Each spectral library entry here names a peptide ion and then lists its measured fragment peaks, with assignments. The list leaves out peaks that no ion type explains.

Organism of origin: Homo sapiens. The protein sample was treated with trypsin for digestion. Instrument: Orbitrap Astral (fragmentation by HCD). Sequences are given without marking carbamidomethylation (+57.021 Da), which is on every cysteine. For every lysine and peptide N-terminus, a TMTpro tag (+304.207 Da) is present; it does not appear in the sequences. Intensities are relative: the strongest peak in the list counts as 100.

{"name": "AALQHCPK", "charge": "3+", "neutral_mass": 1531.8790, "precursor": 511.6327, "peak_list": [[110.0709, 100, "imm(H)"], [270.1013, 4, "HC-CO internal"], [274.6898, 3, "y2^2+"], [298.0956, 8, "HC internal"], [305.2135, 13, "whole tag"], [348.2594, 2, "a1"], [354.7038, 3, "y3^2+"], [376.2517, 12, "b1"], [404.2384, 4, "b5-H2O^2+"], [413.2464, 10, "b5^2+"], [419.2925, 2, "a2"], [447.2878, 38, "b2"], [451.3189, 28, "y1"], [493.2638, 3, "b6^2+"], [532.3760, 5, "a3"], [548.3716, 74, "y2"], [560.3710, 34, "b3"], [660.4327, 8, "a4"], [688.4289, 66, "b4"], [690.3907, 2, "y3-H2O"], [708.4017, 13, "y3"], [797.4910, 3, "a5"], [825.4870, 5, "b5"], [845.4628, 3, "y4"]]}
Assignment confidence: 0.99

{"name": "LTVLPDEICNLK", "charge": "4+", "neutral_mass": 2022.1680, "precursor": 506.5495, "peak_list": [[305.2146, 24, "whole tag"], [342.1284, 50, "PDE internal"], [451.3182, 87, "y1"], [455.2145, 20, "LPDE internal"], [519.3430, 56, "b2"], [564.4006, 23, "y2"], [600.4020, 29, "b3-H2O"], [618.4122, 100, "b3"], [678.4448, 17, "y3"], [703.3848, 12, "y9^2+"], [731.4935, 48, "b4"]]}
Assignment confidence: 0.99

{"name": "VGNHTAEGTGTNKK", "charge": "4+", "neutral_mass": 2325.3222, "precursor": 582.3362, "peak_list": [[110.0708, 100, "imm(H)"], [348.1904, 9, "b4-NH3^2+"], [356.7053, 27, "b4^2+"], [398.2237, 27, "b5-H2O^2+"], [398.7144, 12, "b5-NH3^2+"], [404.2811, 17, "b1"], [407.2282, 29, "b5^2+"], [433.7412, 13, "b6-H2O^2+"], [451.3193, 12, "y1"], [547.3520, 12, "a3"], [575.3445, 87, "b3"], [577.8329, 11, "precursor-H2O^4+"], [578.0810, 10, "precursor-NH3^4+"], [628.8963, 18, "y6^2+"], [657.4019, 28, "y7^2+"], [712.4018, 11, "b4"], [721.9209, 8, "y8^2+"], [722.3533, 10, "b12^2+"], [757.4424, 43, "y9^2+"], [807.9654, 17, "y10^2+"], [995.5158, 14, "b7-H2O"]]}
Assignment confidence: 0.99

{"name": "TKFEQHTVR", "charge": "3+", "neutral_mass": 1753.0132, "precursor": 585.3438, "peak_list": [[110.0709, 100, "imm(H)"], [157.1081, 7, "y1-H2O"], [175.1191, 39, "y1"], [305.2151, 7, "whole tag"], [494.2833, 9, "y4-H2O"], [512.2911, 9, "y4"], [557.8425, 6, "b4^2+"], [621.8681, 24, "b5^2+"], [640.3488, 17, "y5"], [690.3958, 7, "b6^2+"], [916.4604, 9, "y7"]]}
Assignment confidence: 0.99

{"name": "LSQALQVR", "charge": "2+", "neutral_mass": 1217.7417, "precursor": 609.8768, "peak_list": [[158.0923, 20, "y1-NH3"], [175.1186, 98, "y1"], [257.1604, 25, "y2-NH3"], [274.1869, 22, "y2"], [287.1358, 12, "SQA internal"], [305.2134, 35, "whole tag"], [313.1861, 11, "QAL internal"], [390.3069, 17, "a1"], [400.2163, 10, "SQAL internal"], [402.2450, 16, "y3"], [412.2534, 11, "ALQV internal"], [418.2994, 51, "b1"], [487.3171, 16, "b2-H2O"], [505.3282, 10, "b2"], [586.3666, 14, "y5"], [601.3645, 12, "precursor-NH3^2+"], [605.3978, 12, "a3"], [633.3898, 37, "b3"], [687.3941, 9, "b4-NH3"], [704.4260, 100, "b4"], [714.4236, 19, "y6"], [801.4542, 41, "y7"], [817.5118, 35, "b5"], [945.5707, 27, "b6"]]}
Assignment confidence: 0.99